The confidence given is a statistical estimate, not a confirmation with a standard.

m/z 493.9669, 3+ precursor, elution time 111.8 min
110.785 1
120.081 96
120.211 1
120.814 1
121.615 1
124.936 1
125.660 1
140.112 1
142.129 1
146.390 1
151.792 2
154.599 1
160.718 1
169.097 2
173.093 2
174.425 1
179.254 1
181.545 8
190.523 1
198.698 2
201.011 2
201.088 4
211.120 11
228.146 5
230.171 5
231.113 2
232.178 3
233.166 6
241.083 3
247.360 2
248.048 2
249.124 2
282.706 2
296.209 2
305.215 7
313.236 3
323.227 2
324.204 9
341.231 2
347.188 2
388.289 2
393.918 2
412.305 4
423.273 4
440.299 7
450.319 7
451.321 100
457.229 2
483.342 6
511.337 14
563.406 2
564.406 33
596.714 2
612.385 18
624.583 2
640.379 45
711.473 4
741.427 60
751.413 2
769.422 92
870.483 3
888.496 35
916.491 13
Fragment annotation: y1 = 451.321, y2 = 564.406, y2++ = 282.706, y3 = 711.473, b2 = 228.146, b3 = 341.231, b4 = 440.299, b5 = 511.337, b6 = 640.379, b7 = 769.422, b8 = 916.491, b2-NH3 = 211.120, b3-NH3 = 324.204, b4-NH3 = 423.273, b7-H2O = 751.413, a3 = 313.236, a4 = 412.305, a5 = 483.342, a6 = 612.385, a7 = 741.427, a8 = 888.496, int(AE-CO) = 173.093, int(AE) = 201.088, F immonium = 120.081, whole tag = 305.215
What it could be:
1. ARIVAEEFLK(tmtpro) (99%)
Mods: a TMTpro tag on K10; Formula: C62[13C]7H115N15[15N]2O18; Monoisotopic mass: 1478.8782 Da; Precursor mass error: +0.5 ppm; Share of listed intensity explained: 87%; Cleavages seen: 8 of 9; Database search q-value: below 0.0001; Protein's organism: Mus musculus; Precursor neutral mass: 1478.879 Da

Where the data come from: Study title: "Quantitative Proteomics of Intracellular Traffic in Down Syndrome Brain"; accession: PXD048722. Organism(s): Mus musculus. The study asks whether chronic fluoxetine treatment in young adulthood changes the synaptic proteome of the cerebral cortex in the Ts65Dn Down syndrome mouse model compared with euploid littermates. Male trisomic and euploid mice received fluoxetine or water from 28 to 88 days of age (4 per group), and synaptic fractions were compared by multiplexed quantitative proteomics. Experimental condition: strain: Ts65Dn x B6C3F1 offspring; material: cerebral cortex synaptic fraction; extract: Triton-insoluble synaptic fraction. Digestion of the proteins employed trypsin. Acquisition instrument: Orbitrap Fusion.